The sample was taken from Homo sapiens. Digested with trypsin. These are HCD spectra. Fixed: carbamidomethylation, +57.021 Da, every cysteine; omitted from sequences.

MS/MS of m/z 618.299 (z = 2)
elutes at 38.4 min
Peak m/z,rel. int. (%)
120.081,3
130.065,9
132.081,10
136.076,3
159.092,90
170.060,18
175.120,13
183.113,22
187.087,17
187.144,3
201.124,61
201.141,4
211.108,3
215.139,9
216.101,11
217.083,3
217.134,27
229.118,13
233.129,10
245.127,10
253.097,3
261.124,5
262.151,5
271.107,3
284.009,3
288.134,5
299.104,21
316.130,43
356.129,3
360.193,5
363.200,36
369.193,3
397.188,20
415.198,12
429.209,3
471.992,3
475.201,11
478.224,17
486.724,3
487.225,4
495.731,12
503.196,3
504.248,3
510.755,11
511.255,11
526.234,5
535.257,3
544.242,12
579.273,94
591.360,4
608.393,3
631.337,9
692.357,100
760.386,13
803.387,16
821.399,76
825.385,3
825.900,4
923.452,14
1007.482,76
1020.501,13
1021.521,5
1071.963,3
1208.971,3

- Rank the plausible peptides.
  EVWEITDTSR - very strong, 99%

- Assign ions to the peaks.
  * 159.092 = imm. W
* 175.120 = y1
* 187.144 = internal-IT-CO
* 201.124 = a2
* 211.108 = b2-H2O
* 215.139 = internal-IT
* 217.083 = internal-TD
* 229.118 = b2
* 245.127 = y2-NH3
* 262.151 = y2
* 288.134 = internal-WE-CO
* 316.130 = internal-WE
* 363.200 = y3
* 397.188 = b3-H2O
* 415.198 = b3
* 478.224 = y4
* 495.731 = y8-NH3²⁺
* 504.248 = y8²⁺
* 526.234 = b4-H2O
* 544.242 = b4
* 579.273 = y5
* 692.357 = y6
* 803.387 = y7-H2O
* 821.399 = y7
* 1007.482 = y8

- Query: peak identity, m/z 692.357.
  The ion observed at m/z 692.357 is y6. It represents the last 6 residues (ITDTSR), charge 1+.

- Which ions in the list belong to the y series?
  y1, y2, y3, y4, y5, y6, y7 and y8.

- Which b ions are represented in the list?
  b2, b3 and b4.

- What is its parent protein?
  5-hydroxytryptamine receptor 3C (HTR3C, Q8WXA8), residues 197 to 206.